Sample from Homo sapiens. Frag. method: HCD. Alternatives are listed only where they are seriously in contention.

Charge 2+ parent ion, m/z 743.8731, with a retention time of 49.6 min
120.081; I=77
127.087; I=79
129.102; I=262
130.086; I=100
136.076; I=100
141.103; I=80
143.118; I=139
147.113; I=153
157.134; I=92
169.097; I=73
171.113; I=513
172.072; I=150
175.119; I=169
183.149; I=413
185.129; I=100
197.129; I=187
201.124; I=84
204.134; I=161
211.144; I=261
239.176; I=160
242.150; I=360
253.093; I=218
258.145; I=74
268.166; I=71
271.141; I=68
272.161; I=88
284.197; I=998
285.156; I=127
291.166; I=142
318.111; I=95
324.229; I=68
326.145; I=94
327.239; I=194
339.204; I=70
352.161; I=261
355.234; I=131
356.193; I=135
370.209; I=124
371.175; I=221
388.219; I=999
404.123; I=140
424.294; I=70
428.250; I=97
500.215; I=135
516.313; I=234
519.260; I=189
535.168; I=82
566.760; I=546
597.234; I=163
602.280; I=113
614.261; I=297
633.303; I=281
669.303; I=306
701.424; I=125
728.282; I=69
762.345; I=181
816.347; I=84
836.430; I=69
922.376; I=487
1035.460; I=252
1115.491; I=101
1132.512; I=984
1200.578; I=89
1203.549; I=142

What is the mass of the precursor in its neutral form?
The m/z less the proton mass (1.00728), all multiplied by 2, is 1485.732 Da.

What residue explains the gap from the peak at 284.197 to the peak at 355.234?
Peak-to-peak difference 71.037; matches alanine (A), residue mass 71.037.

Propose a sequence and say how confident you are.
- IGLAPLC(cam)ENMPSGK [99%]

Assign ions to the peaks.
- y4, 388.219
- b3, 284.197
- y10, 1132.512
- y10(2+), 566.760
- b2, 171.113
- y8, 922.376
- internal-PL-CO, 183.149
- internal-GLA, 242.150
- internal-PLC(cam)EN, 614.261
- y6, 633.303
- y1-H2O, 129.102
- internal-PL, 211.144
- y9, 1035.460
- internal-PLC(cam), 371.175
- a4, 327.239
- y5, 519.260
- y7, 762.345
- y2, 204.134
- y1, 147.113
- y3, 291.166
- y11, 1203.549
- internal-C(cam)EN, 404.123
- a2, 143.118
- internal-PLC(cam)E, 500.215
- b4, 355.234
- y4-H2O, 370.209
- y11(2+), 602.280
- y10-NH3, 1115.491
- y1-NH3, 130.086
- internal-LA, 185.129
- internal-LA-CO, 157.134
- internal-C(cam)ENM, 535.168
- internal-AP-CO, 141.103
- internal-AP, 169.097
- internal-GLAP, 339.204
- b8-H2O, 836.430

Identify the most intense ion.
The signal at m/z 388.219 corresponds to y4, namely the last 4 residues (PSGK), charge 1+.